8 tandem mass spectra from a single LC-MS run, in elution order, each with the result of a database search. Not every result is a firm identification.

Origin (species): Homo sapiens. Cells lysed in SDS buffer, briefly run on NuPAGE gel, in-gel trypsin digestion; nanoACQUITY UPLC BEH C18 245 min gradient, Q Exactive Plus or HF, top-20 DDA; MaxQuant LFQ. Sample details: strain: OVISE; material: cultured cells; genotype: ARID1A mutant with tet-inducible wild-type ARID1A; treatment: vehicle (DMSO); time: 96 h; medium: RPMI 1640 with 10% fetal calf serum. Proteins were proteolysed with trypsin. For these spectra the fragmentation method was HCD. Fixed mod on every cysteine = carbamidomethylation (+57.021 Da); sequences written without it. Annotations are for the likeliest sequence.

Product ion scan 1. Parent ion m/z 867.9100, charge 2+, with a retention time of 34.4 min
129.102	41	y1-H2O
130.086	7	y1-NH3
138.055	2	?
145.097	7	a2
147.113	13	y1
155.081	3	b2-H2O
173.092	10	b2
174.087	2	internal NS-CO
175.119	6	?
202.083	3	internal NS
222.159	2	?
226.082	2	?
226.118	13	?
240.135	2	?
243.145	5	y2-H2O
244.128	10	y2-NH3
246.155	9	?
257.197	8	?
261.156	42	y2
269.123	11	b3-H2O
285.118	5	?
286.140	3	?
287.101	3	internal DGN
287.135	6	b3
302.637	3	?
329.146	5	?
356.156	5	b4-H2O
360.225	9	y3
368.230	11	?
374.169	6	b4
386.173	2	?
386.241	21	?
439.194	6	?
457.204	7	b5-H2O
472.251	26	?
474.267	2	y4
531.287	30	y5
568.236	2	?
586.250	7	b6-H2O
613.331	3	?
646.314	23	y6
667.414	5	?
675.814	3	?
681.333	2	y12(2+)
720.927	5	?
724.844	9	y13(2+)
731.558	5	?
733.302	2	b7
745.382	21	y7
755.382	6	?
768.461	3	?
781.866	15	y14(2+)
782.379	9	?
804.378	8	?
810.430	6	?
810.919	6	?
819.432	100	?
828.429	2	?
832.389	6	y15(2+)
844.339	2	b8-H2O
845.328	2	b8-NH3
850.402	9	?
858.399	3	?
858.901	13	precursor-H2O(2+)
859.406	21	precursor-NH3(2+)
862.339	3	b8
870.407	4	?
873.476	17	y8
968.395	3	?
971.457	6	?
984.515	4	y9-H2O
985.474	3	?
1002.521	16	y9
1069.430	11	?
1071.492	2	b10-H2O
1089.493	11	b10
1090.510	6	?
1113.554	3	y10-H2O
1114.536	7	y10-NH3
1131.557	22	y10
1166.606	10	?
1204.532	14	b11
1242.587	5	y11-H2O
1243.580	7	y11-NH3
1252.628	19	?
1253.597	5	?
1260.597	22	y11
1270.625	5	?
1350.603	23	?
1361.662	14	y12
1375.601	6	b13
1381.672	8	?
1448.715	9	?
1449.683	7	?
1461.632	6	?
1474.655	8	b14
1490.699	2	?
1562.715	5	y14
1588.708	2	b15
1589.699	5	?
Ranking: {"ATNSTEEEKVDGNVNK": "99%"}
Modifications: none
Species: Homo sapiens
Order not shown by the fragments: none

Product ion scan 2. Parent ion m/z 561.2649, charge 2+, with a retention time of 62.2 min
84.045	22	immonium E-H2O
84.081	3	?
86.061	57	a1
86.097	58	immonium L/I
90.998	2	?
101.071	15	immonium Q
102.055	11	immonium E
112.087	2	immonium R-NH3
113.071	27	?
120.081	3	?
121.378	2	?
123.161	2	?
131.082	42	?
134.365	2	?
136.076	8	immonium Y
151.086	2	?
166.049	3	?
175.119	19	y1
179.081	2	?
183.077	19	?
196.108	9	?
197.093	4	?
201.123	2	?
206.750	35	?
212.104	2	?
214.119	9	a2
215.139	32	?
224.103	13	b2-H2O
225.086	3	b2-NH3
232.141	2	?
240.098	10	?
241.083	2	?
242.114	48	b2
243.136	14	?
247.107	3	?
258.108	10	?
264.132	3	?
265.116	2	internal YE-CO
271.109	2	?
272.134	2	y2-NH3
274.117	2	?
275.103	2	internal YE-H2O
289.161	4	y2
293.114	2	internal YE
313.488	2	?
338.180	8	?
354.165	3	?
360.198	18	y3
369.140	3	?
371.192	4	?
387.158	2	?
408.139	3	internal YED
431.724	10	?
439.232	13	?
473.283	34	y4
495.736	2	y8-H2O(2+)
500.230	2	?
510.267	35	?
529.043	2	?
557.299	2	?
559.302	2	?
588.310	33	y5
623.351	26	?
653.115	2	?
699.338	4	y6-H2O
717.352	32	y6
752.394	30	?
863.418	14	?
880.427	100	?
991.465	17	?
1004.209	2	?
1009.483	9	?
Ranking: {"[Acetyl]-AQYEDIANR": "99%"}
Modifications: acetylation on the N-terminus
Order not shown by the fragments: A1-Q2

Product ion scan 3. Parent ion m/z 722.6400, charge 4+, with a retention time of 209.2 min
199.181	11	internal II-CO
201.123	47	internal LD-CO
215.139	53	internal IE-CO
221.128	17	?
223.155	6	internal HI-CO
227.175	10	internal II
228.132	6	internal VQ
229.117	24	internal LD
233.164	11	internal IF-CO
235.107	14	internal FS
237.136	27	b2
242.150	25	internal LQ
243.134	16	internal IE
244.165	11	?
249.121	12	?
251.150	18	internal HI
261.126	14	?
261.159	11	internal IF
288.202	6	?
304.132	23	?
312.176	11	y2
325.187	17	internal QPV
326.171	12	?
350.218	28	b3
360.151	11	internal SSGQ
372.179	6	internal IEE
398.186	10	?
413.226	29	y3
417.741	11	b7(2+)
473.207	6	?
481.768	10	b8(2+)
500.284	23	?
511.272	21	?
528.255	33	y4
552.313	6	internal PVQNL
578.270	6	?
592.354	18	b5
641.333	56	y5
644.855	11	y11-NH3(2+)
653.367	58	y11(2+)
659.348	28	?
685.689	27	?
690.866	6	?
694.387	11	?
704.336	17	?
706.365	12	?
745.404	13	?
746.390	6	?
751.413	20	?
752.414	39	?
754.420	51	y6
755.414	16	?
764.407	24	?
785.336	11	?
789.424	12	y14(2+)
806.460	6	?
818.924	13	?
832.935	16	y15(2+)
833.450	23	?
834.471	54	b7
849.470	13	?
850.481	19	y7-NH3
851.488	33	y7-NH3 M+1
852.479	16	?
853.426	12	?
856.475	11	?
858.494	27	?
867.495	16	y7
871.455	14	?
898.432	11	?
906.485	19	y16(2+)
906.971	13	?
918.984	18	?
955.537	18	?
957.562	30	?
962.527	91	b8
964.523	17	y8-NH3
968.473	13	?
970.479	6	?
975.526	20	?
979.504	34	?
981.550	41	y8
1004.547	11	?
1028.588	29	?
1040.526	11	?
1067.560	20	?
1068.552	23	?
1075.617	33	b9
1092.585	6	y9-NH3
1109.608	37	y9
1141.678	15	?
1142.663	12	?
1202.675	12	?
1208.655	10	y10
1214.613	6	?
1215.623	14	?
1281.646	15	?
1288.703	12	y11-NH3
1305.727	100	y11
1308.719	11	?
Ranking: {"VHIIEELQIFSSGQPVQNLLLDTHR as its M+1 isotope": "90%"}
Modifications: none
Species: Homo sapiens
Order not shown by the fragments: V1-H2, I4-E5, E6-L7, S12-Q14, H24-R25

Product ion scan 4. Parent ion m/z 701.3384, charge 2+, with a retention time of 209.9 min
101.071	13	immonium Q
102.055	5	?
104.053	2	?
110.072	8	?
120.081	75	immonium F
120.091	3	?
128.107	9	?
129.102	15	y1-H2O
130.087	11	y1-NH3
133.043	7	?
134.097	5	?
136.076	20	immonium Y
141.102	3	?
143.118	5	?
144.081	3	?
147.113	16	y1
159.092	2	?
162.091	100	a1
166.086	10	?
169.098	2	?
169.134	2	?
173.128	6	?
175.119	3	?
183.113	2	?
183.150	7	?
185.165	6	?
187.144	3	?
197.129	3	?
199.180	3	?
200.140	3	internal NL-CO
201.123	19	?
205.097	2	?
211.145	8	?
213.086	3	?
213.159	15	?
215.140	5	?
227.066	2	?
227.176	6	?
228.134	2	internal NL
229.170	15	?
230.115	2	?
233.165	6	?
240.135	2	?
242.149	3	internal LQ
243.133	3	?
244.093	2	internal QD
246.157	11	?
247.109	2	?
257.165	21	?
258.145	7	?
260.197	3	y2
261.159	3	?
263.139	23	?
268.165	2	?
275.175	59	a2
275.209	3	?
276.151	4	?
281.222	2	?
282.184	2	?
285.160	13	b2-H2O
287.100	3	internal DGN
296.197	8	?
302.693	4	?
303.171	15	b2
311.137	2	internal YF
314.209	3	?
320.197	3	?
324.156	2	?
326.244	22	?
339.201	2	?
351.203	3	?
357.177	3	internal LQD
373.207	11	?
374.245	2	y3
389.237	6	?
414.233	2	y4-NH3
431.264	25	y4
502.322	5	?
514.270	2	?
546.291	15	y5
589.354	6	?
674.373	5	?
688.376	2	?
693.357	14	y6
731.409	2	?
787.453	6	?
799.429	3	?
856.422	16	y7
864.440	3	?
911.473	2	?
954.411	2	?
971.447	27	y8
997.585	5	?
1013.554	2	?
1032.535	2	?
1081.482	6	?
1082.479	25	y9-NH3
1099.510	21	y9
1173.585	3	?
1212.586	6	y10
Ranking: {"[Acetyl]-FLQDYFDGNLK": "99%"}
Modifications: acetylation on the N-terminus
Species: Homo sapiens
Order not shown by the fragments: none

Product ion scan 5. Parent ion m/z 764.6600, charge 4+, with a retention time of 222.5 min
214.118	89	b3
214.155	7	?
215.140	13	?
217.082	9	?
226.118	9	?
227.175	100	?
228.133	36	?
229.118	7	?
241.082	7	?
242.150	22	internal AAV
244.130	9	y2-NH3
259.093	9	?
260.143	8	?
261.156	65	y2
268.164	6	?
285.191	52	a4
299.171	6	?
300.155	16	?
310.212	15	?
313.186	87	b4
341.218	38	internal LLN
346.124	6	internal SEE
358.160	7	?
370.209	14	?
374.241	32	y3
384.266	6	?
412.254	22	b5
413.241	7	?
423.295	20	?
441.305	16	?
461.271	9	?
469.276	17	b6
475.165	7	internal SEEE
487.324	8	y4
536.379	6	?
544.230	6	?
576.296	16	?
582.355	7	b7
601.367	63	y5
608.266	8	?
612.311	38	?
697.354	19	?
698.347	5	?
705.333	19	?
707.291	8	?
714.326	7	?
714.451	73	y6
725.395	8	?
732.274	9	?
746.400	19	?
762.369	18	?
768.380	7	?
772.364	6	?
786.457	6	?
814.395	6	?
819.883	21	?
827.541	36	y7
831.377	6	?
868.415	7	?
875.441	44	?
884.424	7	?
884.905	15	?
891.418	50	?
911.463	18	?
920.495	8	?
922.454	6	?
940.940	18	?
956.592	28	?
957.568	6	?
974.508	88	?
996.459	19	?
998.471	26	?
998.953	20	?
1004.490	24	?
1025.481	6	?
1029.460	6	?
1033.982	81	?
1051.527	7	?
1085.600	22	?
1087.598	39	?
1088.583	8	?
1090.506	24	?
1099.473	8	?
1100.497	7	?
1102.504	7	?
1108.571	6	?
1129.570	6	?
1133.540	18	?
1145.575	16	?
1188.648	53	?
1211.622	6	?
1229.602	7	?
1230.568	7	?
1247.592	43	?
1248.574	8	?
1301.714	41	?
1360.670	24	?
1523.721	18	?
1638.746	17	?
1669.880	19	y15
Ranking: {"AAAVVGIN[Deamidated]SETIMKPASISEEELLNLINK": "80%", "AAAVVGINSETIMKPASISEEELLNLINK as its M+1 isotope": "20%"}
Species: Homo sapiens

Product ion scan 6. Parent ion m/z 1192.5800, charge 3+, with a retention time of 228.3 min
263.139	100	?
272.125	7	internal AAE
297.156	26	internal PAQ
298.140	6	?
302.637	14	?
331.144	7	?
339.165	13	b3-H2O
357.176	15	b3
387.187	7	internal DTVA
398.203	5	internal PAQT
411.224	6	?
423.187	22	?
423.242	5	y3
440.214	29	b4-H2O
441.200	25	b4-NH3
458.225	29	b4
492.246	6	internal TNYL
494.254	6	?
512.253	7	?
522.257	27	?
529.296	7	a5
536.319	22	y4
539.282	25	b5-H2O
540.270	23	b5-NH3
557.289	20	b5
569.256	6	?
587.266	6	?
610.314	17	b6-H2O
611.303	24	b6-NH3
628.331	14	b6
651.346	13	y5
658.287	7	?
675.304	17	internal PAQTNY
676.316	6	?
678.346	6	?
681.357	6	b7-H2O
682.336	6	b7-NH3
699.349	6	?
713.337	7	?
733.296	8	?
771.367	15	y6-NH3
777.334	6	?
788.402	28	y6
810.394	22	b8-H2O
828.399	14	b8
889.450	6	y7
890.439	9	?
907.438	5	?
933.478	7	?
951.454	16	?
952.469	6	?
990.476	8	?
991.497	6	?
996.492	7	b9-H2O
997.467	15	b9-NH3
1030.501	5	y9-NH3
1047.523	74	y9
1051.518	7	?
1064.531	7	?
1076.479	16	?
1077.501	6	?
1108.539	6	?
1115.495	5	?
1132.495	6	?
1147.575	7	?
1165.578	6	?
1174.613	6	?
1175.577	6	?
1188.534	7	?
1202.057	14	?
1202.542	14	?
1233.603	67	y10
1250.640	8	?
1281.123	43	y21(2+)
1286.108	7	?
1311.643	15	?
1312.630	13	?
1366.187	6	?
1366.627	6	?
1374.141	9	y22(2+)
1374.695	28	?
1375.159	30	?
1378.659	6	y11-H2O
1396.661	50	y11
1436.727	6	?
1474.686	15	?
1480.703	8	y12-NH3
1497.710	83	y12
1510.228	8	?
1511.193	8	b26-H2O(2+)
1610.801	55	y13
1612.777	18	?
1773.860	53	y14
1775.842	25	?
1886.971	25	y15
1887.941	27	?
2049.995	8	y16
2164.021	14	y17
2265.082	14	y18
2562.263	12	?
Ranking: {"QIDTVAAEWPAQTNYLYLTYWGTTHDLTFR as its M+1 isotope": "85%"}
Modifications: none
Species: Homo sapiens
Order not shown by the fragments: Q1-D3, A7-E8, P10-Q12, G22-T23, T28-R30

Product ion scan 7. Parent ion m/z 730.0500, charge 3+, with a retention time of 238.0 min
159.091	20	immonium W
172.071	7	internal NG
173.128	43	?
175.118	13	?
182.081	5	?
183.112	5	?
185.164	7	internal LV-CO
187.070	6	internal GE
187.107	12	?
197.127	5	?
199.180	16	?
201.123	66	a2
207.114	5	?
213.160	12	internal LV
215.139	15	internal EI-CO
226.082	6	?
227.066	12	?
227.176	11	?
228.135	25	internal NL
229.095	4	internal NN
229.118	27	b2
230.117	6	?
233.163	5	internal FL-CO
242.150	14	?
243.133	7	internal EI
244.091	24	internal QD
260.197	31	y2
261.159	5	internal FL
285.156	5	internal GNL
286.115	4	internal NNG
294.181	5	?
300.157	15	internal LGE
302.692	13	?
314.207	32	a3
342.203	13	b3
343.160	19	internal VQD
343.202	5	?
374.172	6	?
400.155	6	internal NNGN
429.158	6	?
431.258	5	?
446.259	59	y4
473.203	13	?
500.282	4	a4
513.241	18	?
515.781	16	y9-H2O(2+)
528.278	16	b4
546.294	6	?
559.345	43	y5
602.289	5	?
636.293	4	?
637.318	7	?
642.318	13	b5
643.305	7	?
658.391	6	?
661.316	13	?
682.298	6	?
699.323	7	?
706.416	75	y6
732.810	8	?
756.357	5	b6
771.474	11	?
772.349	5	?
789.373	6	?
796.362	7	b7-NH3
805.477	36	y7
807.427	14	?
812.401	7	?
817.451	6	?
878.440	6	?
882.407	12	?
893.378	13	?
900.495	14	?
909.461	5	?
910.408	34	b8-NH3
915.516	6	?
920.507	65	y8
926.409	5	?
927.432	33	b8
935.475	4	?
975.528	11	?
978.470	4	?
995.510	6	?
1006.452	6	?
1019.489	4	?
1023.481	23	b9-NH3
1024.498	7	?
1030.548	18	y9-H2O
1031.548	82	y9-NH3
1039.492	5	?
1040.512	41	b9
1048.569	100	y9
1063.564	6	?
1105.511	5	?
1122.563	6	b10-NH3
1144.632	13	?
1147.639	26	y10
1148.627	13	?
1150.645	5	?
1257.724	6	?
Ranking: {"IDLWNNGNLVQDVFLGEIK as its M+1 isotope": "90%"}
Modifications: none
Species: Homo sapiens
Order not shown by the fragments: I1-D2, G7-N8, G16-E17, I18-K19

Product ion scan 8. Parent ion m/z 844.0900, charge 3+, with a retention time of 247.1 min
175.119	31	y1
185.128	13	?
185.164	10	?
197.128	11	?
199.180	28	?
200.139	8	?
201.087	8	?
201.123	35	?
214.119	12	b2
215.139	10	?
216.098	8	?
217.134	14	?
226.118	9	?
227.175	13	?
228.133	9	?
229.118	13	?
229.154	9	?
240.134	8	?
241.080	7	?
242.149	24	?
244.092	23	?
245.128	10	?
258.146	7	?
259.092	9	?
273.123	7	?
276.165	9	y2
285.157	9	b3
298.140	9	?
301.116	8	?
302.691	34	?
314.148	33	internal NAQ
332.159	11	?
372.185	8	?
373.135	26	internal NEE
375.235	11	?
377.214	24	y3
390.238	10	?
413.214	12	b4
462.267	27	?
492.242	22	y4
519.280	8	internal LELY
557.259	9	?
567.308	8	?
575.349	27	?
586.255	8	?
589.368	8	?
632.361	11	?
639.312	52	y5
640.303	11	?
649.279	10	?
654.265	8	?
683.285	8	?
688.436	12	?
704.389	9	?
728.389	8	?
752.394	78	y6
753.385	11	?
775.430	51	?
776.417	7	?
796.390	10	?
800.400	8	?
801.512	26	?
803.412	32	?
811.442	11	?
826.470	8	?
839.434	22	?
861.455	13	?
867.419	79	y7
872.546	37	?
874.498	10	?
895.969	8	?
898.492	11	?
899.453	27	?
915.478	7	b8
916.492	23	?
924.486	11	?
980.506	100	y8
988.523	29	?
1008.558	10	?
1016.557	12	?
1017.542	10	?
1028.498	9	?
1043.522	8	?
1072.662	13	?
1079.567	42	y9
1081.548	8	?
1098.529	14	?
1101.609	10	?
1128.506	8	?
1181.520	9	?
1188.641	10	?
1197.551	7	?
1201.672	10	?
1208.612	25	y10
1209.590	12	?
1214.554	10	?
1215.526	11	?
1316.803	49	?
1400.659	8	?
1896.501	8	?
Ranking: {"VNAQFLELYNEEVLDLFDTTR as its M+1 isotope": "90%"}
Modifications: none
Species: Homo sapiens
Order not shown by the fragments: V1-N2, F5-L8, Y9-E11